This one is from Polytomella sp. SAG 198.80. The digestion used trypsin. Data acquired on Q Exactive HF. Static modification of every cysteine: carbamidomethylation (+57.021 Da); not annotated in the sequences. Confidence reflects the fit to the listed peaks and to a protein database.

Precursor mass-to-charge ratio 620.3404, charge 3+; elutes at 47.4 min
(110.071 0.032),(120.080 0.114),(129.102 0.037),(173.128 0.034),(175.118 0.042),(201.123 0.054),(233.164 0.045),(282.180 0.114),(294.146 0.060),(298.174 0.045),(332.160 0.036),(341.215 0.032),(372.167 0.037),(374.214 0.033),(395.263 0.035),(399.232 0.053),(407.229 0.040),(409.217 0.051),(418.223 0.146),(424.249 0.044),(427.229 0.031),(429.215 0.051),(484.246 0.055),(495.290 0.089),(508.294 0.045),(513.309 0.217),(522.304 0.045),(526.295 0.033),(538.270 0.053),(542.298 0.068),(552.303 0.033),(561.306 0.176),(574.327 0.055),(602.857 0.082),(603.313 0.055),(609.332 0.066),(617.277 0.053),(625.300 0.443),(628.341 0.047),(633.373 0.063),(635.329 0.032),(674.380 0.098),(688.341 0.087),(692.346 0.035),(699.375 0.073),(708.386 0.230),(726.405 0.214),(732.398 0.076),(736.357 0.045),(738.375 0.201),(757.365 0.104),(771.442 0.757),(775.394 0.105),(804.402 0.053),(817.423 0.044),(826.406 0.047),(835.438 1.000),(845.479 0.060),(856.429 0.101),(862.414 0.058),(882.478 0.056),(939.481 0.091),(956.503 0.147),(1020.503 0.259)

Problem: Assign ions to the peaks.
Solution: 835.438 is y7, 771.442 is y7-64, 625.300 is y5, 1020.503 is y9, 708.386 is b9-18, 726.405 is b9, 738.375 is y6, 561.306 is y5-64, 418.223 is y7^2, 282.180 is b3-18, 542.298 is internal PLSML, 294.146 is y2, 201.123 is b2, 538.270 is y4, 429.215 is internal PLSM, 409.217 is y7-18^2, 298.174 is internal PLS, 817.423 is y7-18, 407.229 is y3, 129.102 is y1-18, 332.160 is internal LSM, 395.263 is b4-18, 173.128 is a2, 341.215 is internal VLGA

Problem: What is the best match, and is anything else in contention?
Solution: VTVLGAAGGIGQPLSMLM[Oxidation]K - almost certain, 99%